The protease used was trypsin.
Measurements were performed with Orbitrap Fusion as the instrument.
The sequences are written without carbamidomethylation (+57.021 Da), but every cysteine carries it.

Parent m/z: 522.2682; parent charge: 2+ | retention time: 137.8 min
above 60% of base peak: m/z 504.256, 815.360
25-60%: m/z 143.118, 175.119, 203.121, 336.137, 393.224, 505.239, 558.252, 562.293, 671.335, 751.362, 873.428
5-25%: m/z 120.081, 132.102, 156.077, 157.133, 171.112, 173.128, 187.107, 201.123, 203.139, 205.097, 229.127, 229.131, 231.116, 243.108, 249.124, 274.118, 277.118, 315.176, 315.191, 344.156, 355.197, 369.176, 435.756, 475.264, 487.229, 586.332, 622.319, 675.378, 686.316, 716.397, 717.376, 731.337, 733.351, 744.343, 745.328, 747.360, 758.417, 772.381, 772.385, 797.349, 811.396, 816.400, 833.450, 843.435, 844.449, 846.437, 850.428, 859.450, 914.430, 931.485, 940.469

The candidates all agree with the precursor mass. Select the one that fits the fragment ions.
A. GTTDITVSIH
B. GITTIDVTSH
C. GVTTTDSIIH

Answer: B
The number of matched b and y ions is 1 for A, 8 for B and 1 for C.

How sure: 0.90
Ion assignments:
y8 873.428
y5 558.252
y6 671.335
a2 143.118
y7 772.385
b2 171.112
y3 344.156
y1 156.077
y2 243.108
b4-H2O 355.197